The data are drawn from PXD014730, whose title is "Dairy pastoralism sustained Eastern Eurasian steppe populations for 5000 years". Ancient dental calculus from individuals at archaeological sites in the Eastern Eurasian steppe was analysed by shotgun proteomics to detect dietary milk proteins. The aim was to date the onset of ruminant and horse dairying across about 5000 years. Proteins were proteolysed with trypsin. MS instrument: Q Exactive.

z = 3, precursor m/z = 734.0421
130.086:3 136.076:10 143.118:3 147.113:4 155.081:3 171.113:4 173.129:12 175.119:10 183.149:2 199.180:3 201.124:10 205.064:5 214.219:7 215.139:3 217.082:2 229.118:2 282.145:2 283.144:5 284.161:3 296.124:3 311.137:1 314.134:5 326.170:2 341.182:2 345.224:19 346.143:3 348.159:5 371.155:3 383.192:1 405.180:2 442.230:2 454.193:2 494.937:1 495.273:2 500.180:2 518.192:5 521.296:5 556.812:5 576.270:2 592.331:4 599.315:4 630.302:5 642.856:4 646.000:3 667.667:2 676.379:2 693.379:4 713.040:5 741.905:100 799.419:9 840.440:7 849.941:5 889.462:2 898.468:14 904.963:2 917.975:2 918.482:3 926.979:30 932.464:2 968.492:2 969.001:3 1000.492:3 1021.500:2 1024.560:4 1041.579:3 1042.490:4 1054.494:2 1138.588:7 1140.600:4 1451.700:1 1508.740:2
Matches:
- SLM[Oxidation]GPTDPTTAAPGTIRGDLGR (confidence 0.99)
Modifications: oxidation on M3
Formula: C91H154N28O33S
Calculated mass: 2199.0954 Da
Precursor mass error: +4.1 ppm
Cleavages seen: 13 of 21
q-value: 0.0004
Residues the ladder does not order: S1-L2, P13-D19, L20-G21
Peak assignments:
741.905 → y15++
926.979 → y19++
345.224 → y3
898.468 → y18++
173.129 → a2
175.119 → y1
201.124 → b2
799.419 → y16++
556.812 → y11++
849.941 → y17++
314.134 → int. PTD
521.296 → y10++
348.159 → b3
205.064 → int. M[Oxidation]G
171.113 → int. LG
642.856 → y13++
592.331 → y12++
1024.560 → y10-NH3
693.379 → y14++
918.482 → y19-H2O++ 13C
371.155 → int. GPTD
284.161 → b3-CH4SO
1041.579 → y10
969.001 → y20-CH4SO++ 13C
155.081 → int. GP
1000.492 → y20++
215.139 → int. TI
296.124 → int. PTD-H2O
143.118 → int. LG-CO
229.118 → int. DL
217.082 → int. TD
917.975 → y19-H2O++
405.180 → b4
968.492 → y20-CH4SO++
889.462 → y18-H2O++
341.182 → b4-CH4SO
442.230 → int. PTTAA